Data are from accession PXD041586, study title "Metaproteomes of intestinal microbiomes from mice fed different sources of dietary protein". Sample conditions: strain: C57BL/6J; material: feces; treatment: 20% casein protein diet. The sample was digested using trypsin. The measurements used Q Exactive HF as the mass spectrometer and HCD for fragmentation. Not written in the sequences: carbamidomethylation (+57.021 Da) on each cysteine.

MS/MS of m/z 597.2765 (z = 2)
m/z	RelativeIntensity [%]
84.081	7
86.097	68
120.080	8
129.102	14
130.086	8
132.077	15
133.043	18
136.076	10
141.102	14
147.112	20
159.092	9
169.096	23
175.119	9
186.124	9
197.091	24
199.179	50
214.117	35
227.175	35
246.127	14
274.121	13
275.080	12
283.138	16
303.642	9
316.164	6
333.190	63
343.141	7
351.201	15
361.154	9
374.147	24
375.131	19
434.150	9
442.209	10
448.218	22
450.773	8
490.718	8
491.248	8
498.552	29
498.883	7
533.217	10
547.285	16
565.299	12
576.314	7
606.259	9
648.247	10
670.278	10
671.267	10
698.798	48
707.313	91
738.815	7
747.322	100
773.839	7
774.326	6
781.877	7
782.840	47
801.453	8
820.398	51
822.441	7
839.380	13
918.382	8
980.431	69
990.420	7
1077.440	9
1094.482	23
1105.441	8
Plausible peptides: {"VNCICVDWK": "99%"}
Chemical formula: C51H80N14O15S2
Intensity explained: 50%
Cleavages seen: 7 of 8
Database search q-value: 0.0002
Identified fragments:
84.081,immonium K-NH3
86.097,immonium L/I
129.102,y_1-H2O
130.086,y_1-NH3
133.043,immonium C(cam)
147.112,y_1
159.092,immonium W
186.124,a_2
197.091,b_2-NH3
214.117,b_2
246.127,CI-CO internal
274.121,CI internal
275.080,NC internal
316.164,y_2-NH3
333.190,y_2
374.147,b_3
375.131,CVD internal
434.150,CIC internal
448.218,y_3
490.718,y_7^2
533.217,CICV internal
547.285,y_4
707.313,y_5
820.398,y_6
980.431,y_7
1077.440,y_8-NH3